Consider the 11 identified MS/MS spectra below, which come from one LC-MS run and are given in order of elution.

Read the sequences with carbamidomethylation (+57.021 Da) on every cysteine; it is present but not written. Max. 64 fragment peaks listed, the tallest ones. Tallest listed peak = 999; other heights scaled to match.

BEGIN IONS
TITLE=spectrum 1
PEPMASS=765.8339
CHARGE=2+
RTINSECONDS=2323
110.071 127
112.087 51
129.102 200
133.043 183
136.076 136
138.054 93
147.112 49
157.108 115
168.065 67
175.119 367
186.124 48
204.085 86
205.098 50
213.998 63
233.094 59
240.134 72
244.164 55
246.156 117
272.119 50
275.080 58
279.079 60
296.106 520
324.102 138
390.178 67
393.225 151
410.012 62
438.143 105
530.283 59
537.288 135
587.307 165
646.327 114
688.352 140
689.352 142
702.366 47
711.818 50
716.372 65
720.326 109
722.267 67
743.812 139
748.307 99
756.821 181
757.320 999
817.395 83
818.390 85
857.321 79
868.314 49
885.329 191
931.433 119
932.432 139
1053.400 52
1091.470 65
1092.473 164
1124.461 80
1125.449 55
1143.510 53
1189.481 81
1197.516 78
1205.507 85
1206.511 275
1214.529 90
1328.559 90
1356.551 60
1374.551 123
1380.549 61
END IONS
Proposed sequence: RCASCSYPAATMR, 0.99
Monoisotopic mass: 1529.6537 Da
Bonds covered: 7 of 12
Protein match: Ribosomal protein L37 (DPMN_084408, A0A9D3YDS1)
Assignments: Imm-R-NH3 = 112.087 | Imm-C(cam) = 133.043 | Imm-Y = 136.076 | y1-H2O = 157.108 | y1 = 175.119 | int. PAA = 240.134 | y3-NH3 = 390.178 | y6 = 646.327 | b6 = 722.267 | parent-H2O(2+) = 756.821 | parent-NH3(2+) = 757.320 | b7-NH3 = 868.314 | b7 = 885.329 | b10 = 1124.461 | y10 = 1143.510 | y11-NH3 = 1197.516 | y11 = 1214.529 | a12 = 1328.559 | b12 = 1356.551 | y12 = 1374.551

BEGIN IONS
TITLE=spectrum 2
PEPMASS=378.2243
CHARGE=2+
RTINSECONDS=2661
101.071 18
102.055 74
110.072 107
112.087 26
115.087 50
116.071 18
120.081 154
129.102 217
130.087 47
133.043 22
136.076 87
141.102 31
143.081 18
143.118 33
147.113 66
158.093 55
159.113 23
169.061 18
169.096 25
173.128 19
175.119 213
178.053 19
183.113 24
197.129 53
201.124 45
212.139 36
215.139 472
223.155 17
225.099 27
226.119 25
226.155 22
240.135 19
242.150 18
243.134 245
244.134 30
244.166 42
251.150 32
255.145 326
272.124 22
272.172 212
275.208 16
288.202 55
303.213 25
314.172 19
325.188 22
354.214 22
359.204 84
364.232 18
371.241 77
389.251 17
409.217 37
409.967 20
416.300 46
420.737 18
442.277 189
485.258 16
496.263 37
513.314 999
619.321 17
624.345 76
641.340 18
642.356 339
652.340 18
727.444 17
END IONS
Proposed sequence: LEAAVPR, 0.99
Monoisotopic mass: 754.4337 Da
Bonds covered: 6 of 6
Assignments: Imm-E = 102.055 | Imm-R-NH3 = 112.087 | int. AA-CO = 115.087 | int. AA = 143.081 | y1-NH3 = 158.093 | y1 = 175.119 | int. VP = 197.129 | a2 = 215.139 | int. AAV = 242.150 | b2 = 243.134 | y2-NH3 = 255.145 | int. EAA = 272.124 | y2 = 272.172 | b3 = 314.172 | y3-NH3 = 354.214 | y3 = 371.241 | y4 = 442.277 | y5 = 513.314 | y6-H2O = 624.345 | y6 = 642.356

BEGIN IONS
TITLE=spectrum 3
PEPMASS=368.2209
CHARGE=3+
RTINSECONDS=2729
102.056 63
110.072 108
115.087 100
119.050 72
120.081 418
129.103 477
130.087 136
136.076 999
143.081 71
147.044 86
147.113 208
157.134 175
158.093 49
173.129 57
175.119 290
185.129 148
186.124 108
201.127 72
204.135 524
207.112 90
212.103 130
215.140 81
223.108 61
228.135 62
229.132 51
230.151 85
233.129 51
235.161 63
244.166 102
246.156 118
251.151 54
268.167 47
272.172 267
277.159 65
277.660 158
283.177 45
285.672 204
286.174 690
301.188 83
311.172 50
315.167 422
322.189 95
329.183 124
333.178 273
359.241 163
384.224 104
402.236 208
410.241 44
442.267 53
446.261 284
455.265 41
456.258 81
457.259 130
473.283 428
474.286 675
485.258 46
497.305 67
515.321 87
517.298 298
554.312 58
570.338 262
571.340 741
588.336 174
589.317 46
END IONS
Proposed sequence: TKATIAALEGK, 0.99
Monoisotopic mass: 1101.6394 Da
Bonds covered: 9 of 10
Protein match: Myosin motor domain-containing protein (DPMN_026642, A0A9D4RDQ0)
Assignments: Imm-E = 102.056 | y1-H2O = 129.103 | y1-NH3 = 130.087 | y1 = 147.113 | y2-H2O = 186.124 | y2 = 204.135 | b2 = 230.151 | b3-H2O = 283.177 | b3 = 301.188 | y3-H2O = 315.167 | y3 = 333.178 | b4-H2O = 384.224 | b4 = 402.236 | y4 = 446.261 | b5-H2O = 497.305 | b5 = 515.321 | y5 = 517.298 | y6 = 588.336

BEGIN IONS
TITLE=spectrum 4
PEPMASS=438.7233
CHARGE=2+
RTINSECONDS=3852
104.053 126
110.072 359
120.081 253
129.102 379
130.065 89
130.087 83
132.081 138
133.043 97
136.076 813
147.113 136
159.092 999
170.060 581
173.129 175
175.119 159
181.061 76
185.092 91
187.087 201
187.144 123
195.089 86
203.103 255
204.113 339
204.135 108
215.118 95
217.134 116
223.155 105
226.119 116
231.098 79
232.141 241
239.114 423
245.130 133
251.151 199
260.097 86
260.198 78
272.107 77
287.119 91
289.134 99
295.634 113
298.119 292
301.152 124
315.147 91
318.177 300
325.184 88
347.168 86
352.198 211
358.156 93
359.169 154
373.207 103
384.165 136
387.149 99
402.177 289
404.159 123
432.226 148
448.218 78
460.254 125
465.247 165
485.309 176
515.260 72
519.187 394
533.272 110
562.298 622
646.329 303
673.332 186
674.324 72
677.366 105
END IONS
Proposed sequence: WQPFNGK, 0.99
Monoisotopic mass: 875.4290 Da
Bonds covered: 5 of 6
Protein match: Dolichyl-diphosphooligosaccharide--protein glycosyltransferase 48 kDa subunit (DPMN_119533, A0A9D4GLX7)
Assignments: Imm-F = 120.081 | y1-H2O = 129.102 | y1-NH3 = 130.087 | y1 = 147.113 | Imm-W = 159.092 | y2 = 204.135 | b2-NH3 = 298.119 | y3-NH3 = 301.152 | b2 = 315.147 | y3 = 318.177 | int. PFN = 359.169 | y4-NH3 = 448.218 | y4 = 465.247 | y5 = 562.298 | y6-NH3 = 673.332

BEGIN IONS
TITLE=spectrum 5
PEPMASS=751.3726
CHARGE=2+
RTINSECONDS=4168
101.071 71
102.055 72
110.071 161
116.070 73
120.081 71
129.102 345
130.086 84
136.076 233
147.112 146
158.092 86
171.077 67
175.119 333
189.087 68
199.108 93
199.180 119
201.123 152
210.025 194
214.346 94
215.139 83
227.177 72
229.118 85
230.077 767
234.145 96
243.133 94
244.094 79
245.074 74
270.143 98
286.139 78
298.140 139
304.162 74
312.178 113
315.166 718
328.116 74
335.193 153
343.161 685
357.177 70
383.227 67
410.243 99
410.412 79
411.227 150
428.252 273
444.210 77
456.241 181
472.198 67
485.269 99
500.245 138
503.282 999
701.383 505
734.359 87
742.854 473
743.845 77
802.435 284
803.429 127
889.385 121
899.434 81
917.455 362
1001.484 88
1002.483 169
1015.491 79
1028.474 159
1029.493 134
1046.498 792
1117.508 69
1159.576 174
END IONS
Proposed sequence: GGDLIEDTPTPATSK, 0.99
Monoisotopic mass: 1500.7308 Da
Bonds covered: 10 of 14
Protein match: TOG domain-containing protein (DPMN_058383, A0A9D4HG22)
Assignments: Imm-E = 102.055 | y1-H2O = 129.102 | y1-NH3 = 130.086 | y1 = 147.112 | int. TS-H2O = 171.077 | int. TS = 189.087 | int. TP = 199.108 | int. LI-CO = 199.180 | int. DL-CO = 201.123 | int. IE-CO = 215.139 | int. LI = 227.177 | int. DL = 229.118 | b3 = 230.077 | y2 = 234.145 | int. IE = 243.133 | int. TPA = 270.143 | int. GDL = 286.139 | a4 = 315.166 | y3 = 335.193 | b4 = 343.161 | int. PATS = 357.177 | a5 = 428.252 | b5 = 456.241 | y5-H2O = 485.269 | y5 = 503.282 | y7 = 701.383 | parent-NH3(2+) = 742.854 | y8 = 802.435 | y9 = 917.455 | y10 = 1046.498 | y11 = 1159.576

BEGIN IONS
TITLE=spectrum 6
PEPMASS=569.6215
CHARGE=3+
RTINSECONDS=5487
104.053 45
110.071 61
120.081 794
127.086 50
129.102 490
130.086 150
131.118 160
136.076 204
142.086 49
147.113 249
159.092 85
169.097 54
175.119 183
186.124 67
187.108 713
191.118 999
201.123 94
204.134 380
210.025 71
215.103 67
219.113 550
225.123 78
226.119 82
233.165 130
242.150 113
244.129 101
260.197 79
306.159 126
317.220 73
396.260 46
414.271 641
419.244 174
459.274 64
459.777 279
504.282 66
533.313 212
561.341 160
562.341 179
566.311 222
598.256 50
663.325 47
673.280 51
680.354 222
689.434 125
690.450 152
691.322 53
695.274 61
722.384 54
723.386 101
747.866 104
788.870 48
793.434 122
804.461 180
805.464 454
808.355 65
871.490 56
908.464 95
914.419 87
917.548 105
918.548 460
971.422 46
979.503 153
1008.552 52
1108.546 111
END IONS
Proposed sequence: LQNDKEADLNFLMR, 0.99
Monoisotopic mass: 1705.8458 Da
Bonds covered: 10 of 13
Protein match: Angiotensin-converting enzyme (DPMN_080196, A0A9D3YV62)
Assignments: Imm-M = 104.053 | Imm-F = 120.081 | y1 = 175.119 | b2-NH3 = 225.123 | b2 = 242.150 | y2 = 306.159 | y3 = 419.244 | y4 = 566.311 | y5-NH3 = 663.325 | y5 = 680.354 | y13-NH3(2+) = 788.870 | y6 = 793.434 | y7 = 908.464 | b8 = 914.419 | y8 = 979.503 | y9 = 1108.546

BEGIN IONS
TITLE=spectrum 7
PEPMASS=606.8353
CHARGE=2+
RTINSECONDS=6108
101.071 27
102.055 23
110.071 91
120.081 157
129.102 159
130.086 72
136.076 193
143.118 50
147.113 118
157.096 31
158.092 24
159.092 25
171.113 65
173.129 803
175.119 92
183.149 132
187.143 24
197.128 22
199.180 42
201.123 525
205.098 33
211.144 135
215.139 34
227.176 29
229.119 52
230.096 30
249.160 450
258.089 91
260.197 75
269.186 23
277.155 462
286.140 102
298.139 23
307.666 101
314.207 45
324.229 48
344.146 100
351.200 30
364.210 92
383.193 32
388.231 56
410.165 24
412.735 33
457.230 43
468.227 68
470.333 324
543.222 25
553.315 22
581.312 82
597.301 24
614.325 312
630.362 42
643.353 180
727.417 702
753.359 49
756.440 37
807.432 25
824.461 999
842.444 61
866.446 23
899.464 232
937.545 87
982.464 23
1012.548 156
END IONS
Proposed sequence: SLLGDPCPLLK, 0.99
Monoisotopic mass: 1211.6584 Da
Bonds covered: 8 of 10
Protein match: Protein deacetylase HDAC6 (DPMN_004437, A0A9D4MQC0)
Assignments: y1-H2O = 129.102 | y1-NH3 = 130.086 | y1 = 147.113 | a2 = 173.129 | b2 = 201.123 | y2 = 260.197 | int. LGD = 286.140 | b3 = 314.207 | int. PLL = 324.229 | y6(2+) = 364.210 | int. LGDP = 383.193 | int. PCPL = 468.227 | y4 = 470.333 | int. PCPLL = 581.312 | y5 = 630.362 | y6 = 727.417 | y7 = 842.444 | y8 = 899.464 | y9 = 1012.548
Likely co-fragmented peptide: IYIPLPEAAAR, charge 2, m/z 607.35; its peaks: y1 = 175.119 | b2 = 277.155 | y4 = 388.231 | y6 = 614.325 | y8 = 824.461 | y9 = 937.545

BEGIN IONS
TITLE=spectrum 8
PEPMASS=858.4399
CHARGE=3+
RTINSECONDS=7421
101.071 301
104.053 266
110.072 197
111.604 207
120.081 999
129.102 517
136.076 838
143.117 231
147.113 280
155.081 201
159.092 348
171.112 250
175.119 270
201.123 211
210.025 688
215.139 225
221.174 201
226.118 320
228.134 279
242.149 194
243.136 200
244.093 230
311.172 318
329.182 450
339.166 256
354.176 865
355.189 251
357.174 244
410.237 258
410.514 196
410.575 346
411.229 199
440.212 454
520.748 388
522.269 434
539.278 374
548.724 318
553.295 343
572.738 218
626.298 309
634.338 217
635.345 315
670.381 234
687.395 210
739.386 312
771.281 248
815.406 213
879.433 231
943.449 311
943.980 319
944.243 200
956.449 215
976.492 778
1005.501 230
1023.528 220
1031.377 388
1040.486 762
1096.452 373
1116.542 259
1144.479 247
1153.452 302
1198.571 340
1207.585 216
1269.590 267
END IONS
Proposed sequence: EGGLVTLPGAQPAIAGTPGM(+15.99)IGYGMAK, 0.90
Monoisotopic mass: 2572.3029 Da
Bonds covered: 11 of 26
Assignments: Imm-Q = 101.071 | Imm-M = 104.053 | y1-H2O = 129.102 | Imm-Y = 136.076 | y1 = 147.113 | y2-NH3 = 201.123 | int. PGA = 226.118 | int. GGL = 228.134 | int. IAG = 242.149 | b3 = 244.093 | a4 = 329.182 | b4-H2O = 339.166 | int. PGAQ = 354.176 | b4 = 357.174 | int. QPAI = 410.237 | y10(2+) = 520.748 | int. PGAQPA = 522.269 | b6-H2O = 539.278 | y6 = 626.298 | b7 = 670.381 | y7 = 739.386 | y9 = 943.449 | y10-CH4SO = 976.492 | b11 = 1023.528 | y10 = 1040.486 | y12 = 1198.571 | y13 = 1269.590

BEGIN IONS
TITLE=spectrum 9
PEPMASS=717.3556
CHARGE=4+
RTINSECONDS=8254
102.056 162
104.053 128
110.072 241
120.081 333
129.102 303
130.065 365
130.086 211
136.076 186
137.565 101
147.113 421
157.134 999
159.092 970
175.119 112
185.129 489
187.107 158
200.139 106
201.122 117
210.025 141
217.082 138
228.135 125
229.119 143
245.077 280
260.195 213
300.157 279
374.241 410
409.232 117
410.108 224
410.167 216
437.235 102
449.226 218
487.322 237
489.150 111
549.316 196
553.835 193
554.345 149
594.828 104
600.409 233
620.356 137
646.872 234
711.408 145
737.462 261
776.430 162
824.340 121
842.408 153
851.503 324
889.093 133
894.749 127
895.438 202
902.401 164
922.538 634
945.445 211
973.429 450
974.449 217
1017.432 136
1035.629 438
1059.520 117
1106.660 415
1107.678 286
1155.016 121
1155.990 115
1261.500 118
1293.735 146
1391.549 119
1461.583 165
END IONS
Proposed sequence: LADVDRDGMLDEDEWALANHLINIK, 0.99
Monoisotopic mass: 2865.3967 Da
Bonds covered: 16 of 24
Protein match: Achaete scute target 1 (DPMN_089034, A0A9D4KXE8)
Assignments: Imm-E = 102.056 | Imm-M = 104.053 | Imm-H = 110.072 | y1-H2O = 129.102 | y1-NH3 = 130.086 | y1 = 147.113 | a2 = 157.134 | Imm-W = 159.092 | b2 = 185.129 | int. IN-CO = 200.139 | int. LD-CO = 201.122 | int. DE-CO = 217.082 | int. IN = 228.135 | int. LD = 229.119 | int. DE = 245.077 | y2 = 260.195 | b3 = 300.157 | y3 = 374.241 | y4 = 487.322 | y10(2+) = 553.835 | y5 = 600.409 | y11(2+) = 646.872 | y12(2+) = 711.408 | y6 = 737.462 | b8 = 842.408 | y7 = 851.503 | y23(3+) = 894.749 | y8 = 922.538 | a9 = 945.445 | b9 = 973.429 | y9 = 1035.629 | y10 = 1106.660

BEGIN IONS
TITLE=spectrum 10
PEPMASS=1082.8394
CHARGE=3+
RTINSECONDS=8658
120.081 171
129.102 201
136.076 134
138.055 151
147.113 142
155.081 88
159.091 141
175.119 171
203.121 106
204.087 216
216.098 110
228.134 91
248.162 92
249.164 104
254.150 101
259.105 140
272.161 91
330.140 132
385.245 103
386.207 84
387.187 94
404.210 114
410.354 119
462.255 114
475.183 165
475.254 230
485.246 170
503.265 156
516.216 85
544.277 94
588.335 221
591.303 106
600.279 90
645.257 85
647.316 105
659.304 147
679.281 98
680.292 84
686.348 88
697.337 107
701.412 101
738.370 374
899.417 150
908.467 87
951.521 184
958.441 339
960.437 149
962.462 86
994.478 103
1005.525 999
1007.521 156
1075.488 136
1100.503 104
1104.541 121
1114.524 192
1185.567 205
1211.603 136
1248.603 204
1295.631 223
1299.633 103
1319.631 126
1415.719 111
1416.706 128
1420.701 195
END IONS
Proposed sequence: ASLIDNETQGACPMSQQGFM(+15.99)LSYILAQEK, 0.85
Monoisotopic mass: 3245.5043 Da
Bonds covered: 10 of 28
Protein match: Chloride intracellular channel (DPMN_043868, A0A9D4D3I0)
Assignments: Imm-F = 120.081 | y1-H2O = 129.102 | Imm-Y = 136.076 | y1 = 147.113 | b3-H2O = 254.150 | b3 = 272.161 | b4 = 385.245 | y3-H2O = 386.207 | y3-NH3 = 387.187 | y3 = 404.210 | y4 = 475.254 | y5 = 588.335 | y6 = 701.412 | y8 = 951.521 | b11 = 1100.503 | y12 = 1415.719

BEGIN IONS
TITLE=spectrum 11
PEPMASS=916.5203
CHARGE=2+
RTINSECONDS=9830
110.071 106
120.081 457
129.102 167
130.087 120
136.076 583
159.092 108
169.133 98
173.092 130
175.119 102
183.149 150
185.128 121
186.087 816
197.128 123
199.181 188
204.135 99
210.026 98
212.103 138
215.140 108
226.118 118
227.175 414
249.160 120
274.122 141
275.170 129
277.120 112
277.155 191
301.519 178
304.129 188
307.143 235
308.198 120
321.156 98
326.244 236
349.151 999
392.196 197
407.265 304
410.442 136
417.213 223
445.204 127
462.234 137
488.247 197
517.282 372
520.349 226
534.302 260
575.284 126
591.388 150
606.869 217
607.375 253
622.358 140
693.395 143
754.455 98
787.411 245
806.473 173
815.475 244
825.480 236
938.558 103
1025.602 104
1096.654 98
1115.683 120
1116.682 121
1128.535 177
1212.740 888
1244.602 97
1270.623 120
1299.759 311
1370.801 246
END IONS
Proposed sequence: ANYLASPPLVIAYALAGK, 0.99
Monoisotopic mass: 1831.0244 Da
Bonds covered: 11 of 17
Protein match: aconitate hydratase (DPMN_023080, A0A9D4RAE5)
Assignments: y1-H2O = 129.102 | y1-NH3 = 130.087 | Imm-Y = 136.076 | int. LA = 185.128 | b2 = 186.087 | y2 = 204.135 | int. YL-CO = 249.160 | y3 = 275.170 | int. YL = 277.155 | int. PPL = 308.198 | a3 = 321.156 | int. LVI = 326.244 | b3 = 349.151 | int. PPLV = 407.265 | b4-NH3 = 445.204 | b4 = 462.234 | int. PPLVI = 520.349 | int. PPLVIA = 591.388 | y12(2+) = 606.869 | y12(2+) M+1 = 607.375 | y6 = 622.358 | y7 = 693.395 | y8 = 806.473 | y16-NH3(2+) = 815.475 | y11 = 1115.683 | y11 M+1 = 1116.682 | y12 = 1212.740 | y13 = 1299.759 | y14 = 1370.801

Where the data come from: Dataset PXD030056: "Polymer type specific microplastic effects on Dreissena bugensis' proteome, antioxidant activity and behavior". The biological source of the sample is Dreissena rostriformis bugensis. The sample: material: digestive gland. The proteins were cleaved with trypsin. Acquisition instrument: Q Exactive HF-X.